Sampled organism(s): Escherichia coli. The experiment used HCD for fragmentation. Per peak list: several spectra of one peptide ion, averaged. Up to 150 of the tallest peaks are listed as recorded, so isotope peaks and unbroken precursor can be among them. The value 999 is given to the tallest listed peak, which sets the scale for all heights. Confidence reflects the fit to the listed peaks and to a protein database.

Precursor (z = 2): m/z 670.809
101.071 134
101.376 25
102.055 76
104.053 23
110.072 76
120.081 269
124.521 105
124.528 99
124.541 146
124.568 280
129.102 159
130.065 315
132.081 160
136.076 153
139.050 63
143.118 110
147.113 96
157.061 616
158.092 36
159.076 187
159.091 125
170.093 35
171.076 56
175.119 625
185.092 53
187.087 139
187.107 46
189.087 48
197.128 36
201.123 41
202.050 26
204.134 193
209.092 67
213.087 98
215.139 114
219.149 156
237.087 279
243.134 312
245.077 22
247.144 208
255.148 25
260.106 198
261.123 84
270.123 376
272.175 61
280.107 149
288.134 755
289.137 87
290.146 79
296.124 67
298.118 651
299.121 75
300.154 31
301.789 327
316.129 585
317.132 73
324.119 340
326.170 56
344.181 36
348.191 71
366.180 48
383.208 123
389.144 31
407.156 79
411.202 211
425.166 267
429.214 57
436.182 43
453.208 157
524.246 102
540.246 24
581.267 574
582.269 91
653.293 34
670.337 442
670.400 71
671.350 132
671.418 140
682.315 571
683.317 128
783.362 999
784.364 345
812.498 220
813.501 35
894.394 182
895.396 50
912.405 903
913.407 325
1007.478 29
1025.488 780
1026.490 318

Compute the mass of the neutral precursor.
Take the m/z, subtract 1.00728, multiply what remains by 2, and you get 1339.603 Da.

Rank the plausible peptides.
EWLETTGAYDR
How sure: firm

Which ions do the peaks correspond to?
102.06: a1, 136.08: Imm-Y, 158.09: y1-NH3, 159.08: internal-TG, 159.09: Imm-W, 175.12: y1, 215.14: internal-LE-CO, 243.13: internal-LE, 288.13: a2, 289.14: a2 13C, 290.15: y2, 298.12: b2-H2O, 299.12: b2-H2O 13C, 316.13: b2, 317.13: b2 13C, 326.17: internal-LET-H2O, 344.18: internal-LET, 407.16: internal-GAYD, 411.20: b3-H2O, 429.21: b3, 436.18: y3-NH3, 453.21: y3, 524.25: y4, 540.25: b4-H2O, 581.27: y5, 582.27: y5 13C, 682.32: y6, 683.32: y6 13C, 783.36: y7, 784.36: y7 13C, 894.39: y8-H2O, 895.40: y8-H2O 13C, 912.41: y8, 913.41: y8 13C, 1007.48: y9-H2O, 1025.49: y9, 1026.49: y9 13C